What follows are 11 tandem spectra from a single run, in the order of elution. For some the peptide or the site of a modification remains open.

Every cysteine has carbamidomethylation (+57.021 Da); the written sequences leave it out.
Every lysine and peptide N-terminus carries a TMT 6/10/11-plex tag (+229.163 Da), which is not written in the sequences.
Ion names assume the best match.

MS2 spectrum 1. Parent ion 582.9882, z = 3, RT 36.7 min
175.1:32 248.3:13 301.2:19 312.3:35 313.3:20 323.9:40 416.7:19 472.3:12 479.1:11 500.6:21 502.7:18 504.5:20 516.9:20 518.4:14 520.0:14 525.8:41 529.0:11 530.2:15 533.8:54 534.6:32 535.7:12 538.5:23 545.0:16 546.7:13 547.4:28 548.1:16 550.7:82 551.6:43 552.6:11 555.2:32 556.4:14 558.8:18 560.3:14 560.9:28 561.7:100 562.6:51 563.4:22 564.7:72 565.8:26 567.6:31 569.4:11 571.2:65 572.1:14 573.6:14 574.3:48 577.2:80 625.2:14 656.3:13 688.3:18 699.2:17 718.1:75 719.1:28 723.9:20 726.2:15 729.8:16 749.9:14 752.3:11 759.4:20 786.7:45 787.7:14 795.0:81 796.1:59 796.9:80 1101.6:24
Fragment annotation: 175.1 [y1] | 323.9 [y3++] | 688.3 [y10++] | 723.9 [y11++] | 301.2 [b1] | 571.2 [b4] | 699.2 [b5] | 1101.6 [b9] | 729.8 [b10++] | 416.7 [y9+++ or y5++] | 472.3 [a3 or y6-H2O++] | 786.7 [b6 or b11++] | 577.2 [p-H2O+++] | 572.1 [b4 isotope]
Top hit: AAQAQSEADKNR (fairly confident, 95%)
Monoisotopic mass: 1745.9426 Da | Explained intensity: 22% | Bond coverage: 7 of 11

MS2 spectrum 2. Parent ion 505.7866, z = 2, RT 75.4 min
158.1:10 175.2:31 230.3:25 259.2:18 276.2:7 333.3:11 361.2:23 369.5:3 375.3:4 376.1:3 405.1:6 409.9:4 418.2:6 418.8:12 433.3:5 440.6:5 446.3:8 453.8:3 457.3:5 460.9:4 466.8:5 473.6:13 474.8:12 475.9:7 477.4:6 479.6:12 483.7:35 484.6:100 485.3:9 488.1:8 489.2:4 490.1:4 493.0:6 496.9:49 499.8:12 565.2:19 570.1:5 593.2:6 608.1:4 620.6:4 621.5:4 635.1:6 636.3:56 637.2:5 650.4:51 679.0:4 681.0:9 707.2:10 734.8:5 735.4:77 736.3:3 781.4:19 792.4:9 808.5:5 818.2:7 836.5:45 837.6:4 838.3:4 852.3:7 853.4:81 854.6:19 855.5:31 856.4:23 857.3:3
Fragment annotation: no ion series assigned
Top hit: none found

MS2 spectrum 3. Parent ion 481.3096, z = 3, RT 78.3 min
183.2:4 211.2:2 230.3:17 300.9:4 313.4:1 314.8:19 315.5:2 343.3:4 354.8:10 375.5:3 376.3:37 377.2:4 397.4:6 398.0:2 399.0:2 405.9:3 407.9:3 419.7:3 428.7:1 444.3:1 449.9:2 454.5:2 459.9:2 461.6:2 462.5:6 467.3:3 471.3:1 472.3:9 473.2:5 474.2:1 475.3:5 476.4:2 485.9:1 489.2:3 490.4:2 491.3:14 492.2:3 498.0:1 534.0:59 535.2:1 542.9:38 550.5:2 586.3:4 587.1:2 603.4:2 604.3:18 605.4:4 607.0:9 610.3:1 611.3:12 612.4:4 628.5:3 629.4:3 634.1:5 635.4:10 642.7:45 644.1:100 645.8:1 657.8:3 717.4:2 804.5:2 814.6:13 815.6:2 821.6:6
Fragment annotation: 376.3 [y1] | 491.3 [y2] | 604.3 [y3] | 814.6 [y5] | 407.9 [y5++] | 550.5 [y7++] | 343.3 [b1] | 472.3 [b2] | 628.5 [b3] | 314.8 [b3++] | 419.7 [b5++] | 534.0 [b7++] | 611.3 [b3-NH3] | 377.2 [y1 isotope] | 492.2 [y2 isotope] | 605.4 [y3 isotope] | 612.4 [b3-NH3 isotope] | 815.6 [y5 isotope]
Top hit: LERPILDK (confident, 98%)
Monoisotopic mass: 1440.9070 Da | Explained intensity: 39% | Bond coverage: 6 of 7

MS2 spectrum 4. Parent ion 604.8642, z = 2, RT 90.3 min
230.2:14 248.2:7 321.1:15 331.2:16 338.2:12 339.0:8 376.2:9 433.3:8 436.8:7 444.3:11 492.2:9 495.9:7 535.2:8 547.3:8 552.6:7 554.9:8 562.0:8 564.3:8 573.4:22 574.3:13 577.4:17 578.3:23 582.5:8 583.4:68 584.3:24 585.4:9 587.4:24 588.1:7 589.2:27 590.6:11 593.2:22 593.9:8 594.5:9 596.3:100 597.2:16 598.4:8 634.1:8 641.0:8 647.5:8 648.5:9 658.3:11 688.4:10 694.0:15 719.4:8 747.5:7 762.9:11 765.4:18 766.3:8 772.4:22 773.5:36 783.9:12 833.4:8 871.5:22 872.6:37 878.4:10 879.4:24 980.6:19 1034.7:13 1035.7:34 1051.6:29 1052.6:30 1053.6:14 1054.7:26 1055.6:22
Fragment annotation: 338.2 [y2] | 765.4 [y6] | 878.4 [y7] | 331.2 [b1] | 444.3 [b2] | 658.3 [b4] | 772.4 [b5] | 871.5 [b6] | 1034.7 [b7] | 321.1 [y2-NH3] | 647.5 [y5-NH3] | 747.5 [y6-H2O] | 596.3 [p-H2O++] | 766.3 [y6 isotope]
Top hit: TLTLNVYR (leaning, 80%)

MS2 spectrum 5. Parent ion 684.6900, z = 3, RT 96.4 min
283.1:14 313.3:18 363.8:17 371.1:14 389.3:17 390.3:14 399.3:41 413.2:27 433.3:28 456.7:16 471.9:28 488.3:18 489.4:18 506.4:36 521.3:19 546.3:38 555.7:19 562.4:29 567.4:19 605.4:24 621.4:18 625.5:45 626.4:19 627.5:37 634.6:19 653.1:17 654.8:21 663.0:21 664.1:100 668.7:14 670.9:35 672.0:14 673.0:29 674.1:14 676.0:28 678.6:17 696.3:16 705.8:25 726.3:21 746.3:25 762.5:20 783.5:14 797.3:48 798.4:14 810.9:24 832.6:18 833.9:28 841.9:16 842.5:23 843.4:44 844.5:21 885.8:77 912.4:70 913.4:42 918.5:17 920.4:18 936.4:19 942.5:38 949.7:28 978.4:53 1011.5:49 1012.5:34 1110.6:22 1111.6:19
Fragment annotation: no ion series assigned
Top hit: unidentified

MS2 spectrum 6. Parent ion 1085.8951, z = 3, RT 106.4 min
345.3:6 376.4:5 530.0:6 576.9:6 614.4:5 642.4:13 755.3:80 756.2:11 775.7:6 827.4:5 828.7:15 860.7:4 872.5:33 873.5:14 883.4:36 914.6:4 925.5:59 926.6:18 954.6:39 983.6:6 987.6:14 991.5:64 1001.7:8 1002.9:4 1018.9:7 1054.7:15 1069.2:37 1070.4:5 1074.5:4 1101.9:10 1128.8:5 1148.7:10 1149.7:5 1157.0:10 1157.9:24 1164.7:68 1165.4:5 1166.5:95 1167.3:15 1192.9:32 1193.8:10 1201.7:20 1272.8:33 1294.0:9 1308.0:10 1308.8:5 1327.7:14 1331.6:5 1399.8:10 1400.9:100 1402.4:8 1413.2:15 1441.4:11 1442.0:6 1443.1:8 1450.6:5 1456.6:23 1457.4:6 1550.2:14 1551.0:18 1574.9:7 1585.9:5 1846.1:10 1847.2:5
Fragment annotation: no ion series assigned
Top hit: not identified

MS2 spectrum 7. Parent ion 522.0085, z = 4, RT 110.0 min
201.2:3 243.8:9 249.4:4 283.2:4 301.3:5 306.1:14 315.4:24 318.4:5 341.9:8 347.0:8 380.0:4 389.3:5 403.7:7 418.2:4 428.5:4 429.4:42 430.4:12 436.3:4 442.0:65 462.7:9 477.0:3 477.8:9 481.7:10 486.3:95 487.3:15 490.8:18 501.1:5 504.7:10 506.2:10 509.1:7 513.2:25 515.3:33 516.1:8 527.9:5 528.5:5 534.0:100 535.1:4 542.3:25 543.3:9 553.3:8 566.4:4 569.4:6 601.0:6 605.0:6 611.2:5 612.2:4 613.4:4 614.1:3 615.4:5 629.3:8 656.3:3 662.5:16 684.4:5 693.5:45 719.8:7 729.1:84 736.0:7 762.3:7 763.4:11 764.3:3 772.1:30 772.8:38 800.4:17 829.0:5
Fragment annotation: no ion series assigned
Top hit: unknown

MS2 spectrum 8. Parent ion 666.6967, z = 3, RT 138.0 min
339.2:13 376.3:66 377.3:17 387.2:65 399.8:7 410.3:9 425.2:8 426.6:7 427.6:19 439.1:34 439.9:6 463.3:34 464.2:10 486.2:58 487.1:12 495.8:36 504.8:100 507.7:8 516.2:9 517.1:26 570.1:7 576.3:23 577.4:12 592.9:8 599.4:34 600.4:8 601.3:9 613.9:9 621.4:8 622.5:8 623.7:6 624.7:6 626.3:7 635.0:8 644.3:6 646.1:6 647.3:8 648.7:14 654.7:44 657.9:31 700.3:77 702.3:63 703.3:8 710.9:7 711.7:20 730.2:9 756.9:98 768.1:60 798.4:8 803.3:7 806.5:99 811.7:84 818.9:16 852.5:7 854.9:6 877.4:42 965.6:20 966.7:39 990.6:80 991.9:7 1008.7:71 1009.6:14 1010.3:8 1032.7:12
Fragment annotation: 387.2 [y3] | 486.2 [y4] | 599.4 [y5] | 798.4 [y7] | 399.8 [y7++] | 1008.7 [y9] | 504.8 [y9++] | 635.0 [y11++] | 730.2 [b4] | 877.4 [b5] | 990.6 [b6] | 601.3 [b8++] | 700.3 [b10++] | 806.5 [b12++] | 854.9 [b13++] | 487.1 [y4 isotope] | 600.4 [y5 isotope] | 1009.6 [y9 isotope]
Top hit: CPENFIPLQAIVPDR (fairly confident, 95%)
Monoisotopic mass: 1997.0607 Da | Explained intensity: 42% | Bond coverage: 8 of 14

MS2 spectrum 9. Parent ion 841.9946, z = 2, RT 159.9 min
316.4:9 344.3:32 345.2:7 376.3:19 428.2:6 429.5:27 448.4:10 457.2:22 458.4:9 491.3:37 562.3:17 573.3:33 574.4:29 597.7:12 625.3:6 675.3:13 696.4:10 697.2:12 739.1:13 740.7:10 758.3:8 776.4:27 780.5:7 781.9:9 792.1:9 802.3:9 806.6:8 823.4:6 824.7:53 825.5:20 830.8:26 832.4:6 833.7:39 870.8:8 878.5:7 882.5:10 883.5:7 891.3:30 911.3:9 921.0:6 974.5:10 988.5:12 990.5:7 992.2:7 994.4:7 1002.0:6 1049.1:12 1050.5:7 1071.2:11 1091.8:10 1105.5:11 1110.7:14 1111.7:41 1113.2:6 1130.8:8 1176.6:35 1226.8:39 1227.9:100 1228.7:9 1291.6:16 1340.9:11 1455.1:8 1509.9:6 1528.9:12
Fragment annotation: 573.3 [y5] | 1226.8 [y11] | 344.3 [b1] | 457.2 [b2] | 625.3 [b4] | 696.4 [b5] | 882.5 [b6] | 1110.7 [b8] | 316.4 [a1] | 429.5 [a2] | 458.4 [b2 isotope] | 883.5 [b6 isotope]
Top hit: NLPAAWLDTLLAR (tentative, 50%)

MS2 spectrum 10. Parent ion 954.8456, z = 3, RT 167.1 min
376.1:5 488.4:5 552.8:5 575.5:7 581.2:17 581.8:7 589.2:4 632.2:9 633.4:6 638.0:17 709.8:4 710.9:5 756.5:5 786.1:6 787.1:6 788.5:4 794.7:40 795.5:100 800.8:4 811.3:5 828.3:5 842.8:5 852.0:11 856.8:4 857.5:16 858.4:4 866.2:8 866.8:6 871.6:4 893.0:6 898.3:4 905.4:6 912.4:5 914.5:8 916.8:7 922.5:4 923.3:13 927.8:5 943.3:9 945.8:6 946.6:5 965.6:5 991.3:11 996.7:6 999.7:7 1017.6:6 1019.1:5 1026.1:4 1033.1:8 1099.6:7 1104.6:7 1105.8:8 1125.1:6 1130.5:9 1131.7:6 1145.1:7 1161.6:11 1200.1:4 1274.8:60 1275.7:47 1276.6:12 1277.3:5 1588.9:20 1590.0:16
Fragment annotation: 488.4 [y4] | 575.5 [y5] | 632.2 [y6] | 965.6 [y9] | 1588.9 [y15] | 794.7 [y15++] | 589.2 [b3] | 991.3 [b7] | 1104.6 [b8] | 1161.6 [b9] | 1274.8 [b10] | 638.0 [b10++] | 893.0 [b15++] | 1275.7 [b10 isotope] | 1590.0 [y15 isotope]
Top hit: VEMDTADLGLPPTQSLVSFGSLSLR (fairly confident, 90%)
Monoisotopic mass: 2861.5048 Da | Explained intensity: 39% | Bond coverage: 10 of 24

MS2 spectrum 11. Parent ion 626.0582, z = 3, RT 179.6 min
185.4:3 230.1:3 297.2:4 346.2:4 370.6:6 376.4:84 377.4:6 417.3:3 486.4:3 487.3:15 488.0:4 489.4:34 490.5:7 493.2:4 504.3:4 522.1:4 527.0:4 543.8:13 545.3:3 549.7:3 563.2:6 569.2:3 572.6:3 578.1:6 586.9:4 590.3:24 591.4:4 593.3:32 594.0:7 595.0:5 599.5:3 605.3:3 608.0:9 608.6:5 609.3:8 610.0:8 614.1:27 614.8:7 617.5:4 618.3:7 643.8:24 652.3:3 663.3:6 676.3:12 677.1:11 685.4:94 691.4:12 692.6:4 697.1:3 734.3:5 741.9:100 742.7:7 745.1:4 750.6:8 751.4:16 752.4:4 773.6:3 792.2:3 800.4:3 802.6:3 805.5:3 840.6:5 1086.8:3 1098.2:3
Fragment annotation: 376.4 [y1] | 489.4 [y2] | 590.3 [y3] | 691.4 [y4] | 545.3 [b3] | 676.3 [b4] | 487.3 [b7++] | 543.8 [b8++] | 593.3 [b9++] | 643.8 [b10++] | 751.4 [b12++] | 685.4 [b11-H2O++] | 741.9 [b12-H2O++] | 377.4 [y1 isotope] | 490.5 [y2 isotope] | 591.4 [y3 isotope] | 692.6 [y4 isotope]
Top hit: SVEMLALLVTTLK (fairly confident, 95%)
Monoisotopic mass: 1875.1521 Da | Explained intensity: 67% | Bond coverage: 8 of 12

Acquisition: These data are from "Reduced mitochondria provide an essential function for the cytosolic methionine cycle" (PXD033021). The material is from Paratrimastix pyriformis. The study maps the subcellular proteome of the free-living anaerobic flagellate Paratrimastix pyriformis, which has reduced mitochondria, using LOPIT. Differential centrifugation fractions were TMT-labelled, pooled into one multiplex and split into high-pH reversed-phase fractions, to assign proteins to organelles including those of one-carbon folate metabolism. Protease for the digest: trypsin. MS2 spectra: CID, acquired on Orbitrap Fusion. Expect fragment mass errors of up to 0.5 m/z.